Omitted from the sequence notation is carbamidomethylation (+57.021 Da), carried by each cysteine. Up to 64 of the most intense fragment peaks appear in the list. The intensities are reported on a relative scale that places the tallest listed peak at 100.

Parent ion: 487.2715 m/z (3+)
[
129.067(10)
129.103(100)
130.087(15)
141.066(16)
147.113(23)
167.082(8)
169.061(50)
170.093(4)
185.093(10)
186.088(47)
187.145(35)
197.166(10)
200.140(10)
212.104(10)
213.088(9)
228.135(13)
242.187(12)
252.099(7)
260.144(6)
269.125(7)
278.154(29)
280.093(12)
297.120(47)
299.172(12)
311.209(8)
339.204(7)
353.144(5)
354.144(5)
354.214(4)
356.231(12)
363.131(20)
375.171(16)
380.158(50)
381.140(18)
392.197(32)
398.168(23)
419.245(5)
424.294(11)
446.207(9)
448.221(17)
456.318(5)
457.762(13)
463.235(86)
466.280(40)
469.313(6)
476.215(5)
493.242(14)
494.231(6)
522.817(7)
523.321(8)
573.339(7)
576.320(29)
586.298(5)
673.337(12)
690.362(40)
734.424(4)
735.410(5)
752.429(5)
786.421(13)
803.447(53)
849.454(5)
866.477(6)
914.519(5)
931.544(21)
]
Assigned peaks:
| m/z | ion |
|---|---|
| 147.113 | y1 +K |
| 278.154 | y2 +M |
| 392.197 | y3 +N |
| 463.235 | y4 +A |
| 576.320 | y5 +I |
| 690.362 | y6 +N |
| 803.447 | y7 +L |
| 931.544 | y8 +K |
| 466.280 | y8^2+ |
| 522.817 | y9^2+ +I |
| 573.339 | y10^2+ +T |
| 129.103 | y1-H2O |
| 130.087 | y1-NH3 |
| 260.144 | y2-H2O |
| 375.171 | y3-NH3 |
| 446.207 | y4-NH3 |
| 673.337 | y6-NH3 |
| 786.421 | y7-NH3 |
| 914.519 | y8-NH3 |
| 457.762 | y8-NH3^2+ |
| 169.061 | b2-H2O |
| 297.120 | b3-H2O |
| 398.168 | b4-H2O |
| 752.429 | b7-H2O |
| 866.477 | b8-H2O |
| 186.088 | int GQ |
| 200.140 | int LN-CO |
| 228.135 | int LN |
| 242.187 | int IK |
| 299.172 | int NIA |
| 356.231 | int KLN |
| 456.318 | int TIKL |
| 469.313 | int IKLN |
| 523.321 | y9^2+ M+1 |
Best hit: EGQTIKLNIANMK (prob. 0.99)
Chemical formula: C62H110N18O20S
Error: +4.3 ppm
Share of listed intensity explained: 71%
Cleavages seen: 10 of 12
Protein: Adaptin ear-binding coat-associated protein 2 (NECAP2, Q9NVZ3)
Organism: Homo sapiens
Residues whose order the peaks leave open: E1-Q3

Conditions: Species: Homo sapiens. Digestion protease: trypsin. Fragmented using HCD.